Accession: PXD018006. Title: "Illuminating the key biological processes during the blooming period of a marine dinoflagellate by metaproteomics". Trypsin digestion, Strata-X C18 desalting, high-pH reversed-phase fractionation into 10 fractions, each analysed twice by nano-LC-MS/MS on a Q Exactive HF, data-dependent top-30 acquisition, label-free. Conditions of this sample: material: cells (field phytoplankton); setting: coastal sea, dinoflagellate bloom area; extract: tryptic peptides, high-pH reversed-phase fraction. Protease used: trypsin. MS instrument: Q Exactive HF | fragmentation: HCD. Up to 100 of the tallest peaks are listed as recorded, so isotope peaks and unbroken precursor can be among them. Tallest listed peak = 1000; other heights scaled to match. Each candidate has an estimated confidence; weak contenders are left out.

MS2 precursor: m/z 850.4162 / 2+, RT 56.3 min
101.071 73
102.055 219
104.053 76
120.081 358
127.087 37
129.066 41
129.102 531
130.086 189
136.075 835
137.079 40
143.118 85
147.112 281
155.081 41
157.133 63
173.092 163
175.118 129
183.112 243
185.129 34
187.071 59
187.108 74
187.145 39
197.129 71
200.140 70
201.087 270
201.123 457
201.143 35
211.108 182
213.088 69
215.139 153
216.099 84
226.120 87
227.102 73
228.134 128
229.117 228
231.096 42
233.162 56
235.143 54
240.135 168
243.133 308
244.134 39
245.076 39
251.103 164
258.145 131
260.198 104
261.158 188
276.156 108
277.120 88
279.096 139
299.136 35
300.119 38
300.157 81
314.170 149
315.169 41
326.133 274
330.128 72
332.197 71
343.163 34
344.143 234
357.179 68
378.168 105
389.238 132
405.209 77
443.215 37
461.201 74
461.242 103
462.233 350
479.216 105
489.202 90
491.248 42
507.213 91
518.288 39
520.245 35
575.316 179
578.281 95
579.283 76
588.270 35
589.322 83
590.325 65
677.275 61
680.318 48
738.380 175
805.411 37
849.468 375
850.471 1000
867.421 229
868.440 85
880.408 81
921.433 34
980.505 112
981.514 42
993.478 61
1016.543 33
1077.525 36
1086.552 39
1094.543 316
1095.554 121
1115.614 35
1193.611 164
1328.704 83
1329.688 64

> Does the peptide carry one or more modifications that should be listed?
No, none to report.

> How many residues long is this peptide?
15 residues.

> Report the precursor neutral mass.
In daltons, 1698.818, from (m/z − 1.00728) × 2.

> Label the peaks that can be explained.
147.112 -> y1 +K, 261.158 -> y2 +N, 405.209 -> y4 +GS, 462.233 -> y5 +G, 575.316 -> y6 +L, 738.380 -> y7 +Y, 867.421 -> y8 +E, 980.505 -> y9 +I, 1094.543 -> y10 +N, 1193.611 -> y11 +V, 229.117 -> b2 +EV, 344.143 -> b3 +D, 507.213 -> b4 +Y, 129.102 -> y1-H2O, 130.086 -> y1-NH3, 1077.525 -> y10-NH3, 211.108 -> b2-H2O, 326.133 -> b3-H2O, 489.202 -> b4-H2O, 588.270 -> b5-H2O, 102.055 -> a1, 201.123 -> a2, 479.216 -> a4, 200.140 -> internal-NI-CO, 215.139 -> internal-IE-CO, 228.134 -> internal-NI, 243.133 -> internal-IE, 251.103 -> internal-DY-CO, 279.096 -> internal-DY, 315.169 -> internal-LGGS, 357.179 -> internal-NIE, 378.168 -> internal-VDY, 136.075 -> Imm-Y, 137.079 -> Imm-Y+i, 244.134 -> internal-IE+i, 981.514 -> y9+i, 1095.554 -> y10+i

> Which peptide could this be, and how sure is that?
EVDYVNIEYLGGSNK (0.99)

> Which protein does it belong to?
Photosystem II 12 kDa extrinsic protein (PCOR1329_LOCUS36418, A0ABN9T7R1, Prorocentrum cordatum), residues 108 to 122 (not unique: other genes encoding it, 2).

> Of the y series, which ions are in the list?
y1, y2, y4, y5, y6, y7, y8, y9, y10 and y11.

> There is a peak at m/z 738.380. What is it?
The ion at m/z 738.380 is y7, corresponding to the last 7 residues (YLGGSNK), charge 1+.